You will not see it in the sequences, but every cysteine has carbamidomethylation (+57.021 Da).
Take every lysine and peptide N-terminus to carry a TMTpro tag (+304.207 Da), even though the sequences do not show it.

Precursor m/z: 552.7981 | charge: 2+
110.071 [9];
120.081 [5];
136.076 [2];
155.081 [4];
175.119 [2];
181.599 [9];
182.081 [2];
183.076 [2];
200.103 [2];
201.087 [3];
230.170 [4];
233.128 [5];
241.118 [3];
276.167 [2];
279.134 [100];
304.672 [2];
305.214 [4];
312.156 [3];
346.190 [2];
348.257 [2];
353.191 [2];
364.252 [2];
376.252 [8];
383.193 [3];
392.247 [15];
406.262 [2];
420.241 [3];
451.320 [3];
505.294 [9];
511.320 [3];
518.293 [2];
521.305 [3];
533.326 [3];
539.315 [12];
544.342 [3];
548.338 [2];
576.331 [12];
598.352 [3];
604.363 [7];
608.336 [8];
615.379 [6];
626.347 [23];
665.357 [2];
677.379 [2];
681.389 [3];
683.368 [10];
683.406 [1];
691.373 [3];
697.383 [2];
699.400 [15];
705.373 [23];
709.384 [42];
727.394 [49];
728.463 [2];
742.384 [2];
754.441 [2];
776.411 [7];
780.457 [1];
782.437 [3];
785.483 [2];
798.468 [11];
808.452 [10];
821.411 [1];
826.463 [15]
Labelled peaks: 182.08 y(1) | 279.13 y(2) | 392.25 b(1) | 539.32 b(2) | 626.35 b(3) | 727.39 b(4) | 826.46 b(5) | 521.31 b(2)-18 | 608.34 b(3)-18 | 709.38 b(4)-18 | 808.45 b(5)-18 | 364.25 a(1) | 511.32 a(2) | 598.35 a(3) | 699.40 a(4) | 798.47 a(5) | 120.08 Imm-F | 136.08 Imm-Y | 305.21 intact tag
Interpretation: SFSTVPY
P(correct): 99%
Modifications: only the fixed ones
Elemental formula: C46[13C]7H78N8[15N]2O15
Theoretical neutral mass: 1103.5824 Da
Intensity explained: 64%
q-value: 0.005
Neutral mass: 1103.582 Da
Cleavage: one end was not made by the enzyme
Order not fixed by the main ion series: none

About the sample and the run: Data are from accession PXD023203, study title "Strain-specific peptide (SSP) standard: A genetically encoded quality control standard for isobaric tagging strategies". The sample derives from Mus musculus. Sample conditions: material: liver; mixed channels: liver from 8 mouse strains (129S1/SvImJ, A/J, C57BL/6J, CAST/EiJ, NOD/ShiLtJ, NZO/HlLtJ, PWK/PhJ, WSB/EiJ). Proteolytic enzyme: trypsin. Instrument used: Orbitrap Eclipse. Fragmentation used: HCD.